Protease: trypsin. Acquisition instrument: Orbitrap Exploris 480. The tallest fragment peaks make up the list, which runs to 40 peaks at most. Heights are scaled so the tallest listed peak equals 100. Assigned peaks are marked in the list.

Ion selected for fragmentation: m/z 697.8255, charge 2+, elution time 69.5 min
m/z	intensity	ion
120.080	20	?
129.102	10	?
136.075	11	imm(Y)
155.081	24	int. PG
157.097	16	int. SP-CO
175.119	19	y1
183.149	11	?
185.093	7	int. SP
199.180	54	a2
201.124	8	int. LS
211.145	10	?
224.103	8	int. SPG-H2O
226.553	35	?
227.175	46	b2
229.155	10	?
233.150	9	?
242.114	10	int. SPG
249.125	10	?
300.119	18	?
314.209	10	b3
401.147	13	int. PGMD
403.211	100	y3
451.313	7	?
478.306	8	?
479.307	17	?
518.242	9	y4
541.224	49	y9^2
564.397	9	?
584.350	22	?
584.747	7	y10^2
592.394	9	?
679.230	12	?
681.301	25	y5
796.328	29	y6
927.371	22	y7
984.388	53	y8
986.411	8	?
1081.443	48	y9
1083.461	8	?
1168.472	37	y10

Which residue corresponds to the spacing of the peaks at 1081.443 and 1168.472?
They sit 87.029 apart, and that matches serine (S) (residue mass 87.032).

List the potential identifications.
LLSPGMDYDPMR
Estimated probability: 0.99
Not ruled out: n/a

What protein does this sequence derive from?
ABC transporter substrate-binding protein (CBS1_04840, A0ABX5QRL8), residues 441 to 452.

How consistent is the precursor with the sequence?
Since the calculated m/z is 697.8258, the error works out to -0.4 ppm.